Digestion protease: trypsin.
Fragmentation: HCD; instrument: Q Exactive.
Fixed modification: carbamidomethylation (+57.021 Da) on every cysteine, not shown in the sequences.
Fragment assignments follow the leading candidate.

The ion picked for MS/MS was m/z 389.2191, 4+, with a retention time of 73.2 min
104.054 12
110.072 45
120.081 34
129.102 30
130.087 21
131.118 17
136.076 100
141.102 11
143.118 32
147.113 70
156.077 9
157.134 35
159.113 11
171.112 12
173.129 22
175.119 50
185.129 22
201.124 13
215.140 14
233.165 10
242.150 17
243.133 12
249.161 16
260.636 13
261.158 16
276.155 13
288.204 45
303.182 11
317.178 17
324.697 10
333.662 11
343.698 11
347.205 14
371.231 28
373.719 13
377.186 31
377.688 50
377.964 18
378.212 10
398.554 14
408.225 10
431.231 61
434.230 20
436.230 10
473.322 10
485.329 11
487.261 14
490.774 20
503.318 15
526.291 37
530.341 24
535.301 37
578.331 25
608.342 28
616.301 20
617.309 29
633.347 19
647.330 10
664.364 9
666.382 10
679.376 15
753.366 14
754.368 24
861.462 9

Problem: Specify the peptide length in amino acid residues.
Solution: Number of residues: 12.

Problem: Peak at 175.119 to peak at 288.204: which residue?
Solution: The interval measures 113.085 and matches leucine or isoleucine (L/I), residue mass 113.084.

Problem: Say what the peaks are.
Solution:
y_1+ +R: 175.119
y_2+ +L: 288.204
y_4+ +NK: 530.341
y_5++ +Y: 347.205
b_4++: 260.636
b_5+ +L: 633.347
b_5++: 317.178
b_6++ +I: 373.719
b_7+ +D: 861.462
b_7++: 431.231
b_2-H2O+: 276.155
H immonium: 110.072
Y immonium: 136.076

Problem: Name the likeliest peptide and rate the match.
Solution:
1. HRPELIDYNKLR (99%)